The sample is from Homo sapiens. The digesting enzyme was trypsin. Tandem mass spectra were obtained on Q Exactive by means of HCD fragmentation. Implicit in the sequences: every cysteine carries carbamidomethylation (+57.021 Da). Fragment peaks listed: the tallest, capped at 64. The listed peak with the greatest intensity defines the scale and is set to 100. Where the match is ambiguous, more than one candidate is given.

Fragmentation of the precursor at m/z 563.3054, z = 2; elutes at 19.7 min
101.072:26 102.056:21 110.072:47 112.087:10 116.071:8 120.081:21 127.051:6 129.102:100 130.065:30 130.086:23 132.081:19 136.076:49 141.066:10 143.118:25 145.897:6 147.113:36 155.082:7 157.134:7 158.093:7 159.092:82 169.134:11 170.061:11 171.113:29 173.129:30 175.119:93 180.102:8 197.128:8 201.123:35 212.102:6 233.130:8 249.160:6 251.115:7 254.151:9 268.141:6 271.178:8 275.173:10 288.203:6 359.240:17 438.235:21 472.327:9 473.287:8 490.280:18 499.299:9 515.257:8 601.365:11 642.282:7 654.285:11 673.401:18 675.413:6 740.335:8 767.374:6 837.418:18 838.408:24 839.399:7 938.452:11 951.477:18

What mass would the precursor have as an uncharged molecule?
1124.596 Da, obtained as 2 × (m/z − 1.00728).

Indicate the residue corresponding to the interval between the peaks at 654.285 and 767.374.
Gap 113.089: leucine or isoleucine (L/I), residue mass 113.084.

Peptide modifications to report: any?
Yes, the peptide is modified: cyclisation to pyroglutamate on the N-terminus.

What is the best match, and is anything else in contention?
[Gln->pyro-Glu]-QREQEIALR
Conf.: very strong

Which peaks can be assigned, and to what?
175.12 y1 +R | 288.20 y2 +L | 359.24 y3 +A | 472.33 y4 +I | 601.37 y5 +E | 268.14 b2 +[Gln->pyro-Glu]-QR | 654.29 b5 +EQE | 767.37 b6 +I | 838.41 b7 +A | 158.09 y1-NH3 | 271.18 y2-NH3 | 251.12 b2-NH3 | 101.07 imm(Q) | 102.06 imm(E) | 112.09 imm(R-NH3)